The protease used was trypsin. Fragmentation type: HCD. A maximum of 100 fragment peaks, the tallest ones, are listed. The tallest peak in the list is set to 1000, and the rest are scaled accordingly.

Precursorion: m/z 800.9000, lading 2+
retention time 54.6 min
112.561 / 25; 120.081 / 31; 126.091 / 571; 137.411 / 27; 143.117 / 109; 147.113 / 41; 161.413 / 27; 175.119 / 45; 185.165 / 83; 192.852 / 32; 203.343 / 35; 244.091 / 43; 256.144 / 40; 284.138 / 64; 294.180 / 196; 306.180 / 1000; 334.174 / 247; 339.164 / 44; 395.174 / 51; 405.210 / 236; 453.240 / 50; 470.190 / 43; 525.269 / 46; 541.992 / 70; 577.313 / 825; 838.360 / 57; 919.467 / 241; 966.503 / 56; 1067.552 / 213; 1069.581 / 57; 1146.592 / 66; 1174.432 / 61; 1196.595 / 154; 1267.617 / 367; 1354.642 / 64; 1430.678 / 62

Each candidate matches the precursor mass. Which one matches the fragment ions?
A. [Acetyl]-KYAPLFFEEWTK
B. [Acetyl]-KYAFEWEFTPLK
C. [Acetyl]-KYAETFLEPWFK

Choice C ([Acetyl]-KYAETFLEPWFK). The number of matched b and y ions is 6 for A, 7 for B and 10 for C.

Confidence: 0.90
Fragment assignments: 120.08 imm F, 143.12 a1, 147.11 y1, 256.14 int PW-CO, 284.14 int PW, 294.18 y2, 306.18 a2, 334.17 b2, 405.21 b3, 525.27 y8-H2O²⁺, 577.31 y4, 966.50 y7, 1067.55 y8, 1196.60 y9, 1267.62 y10, 1430.68 y11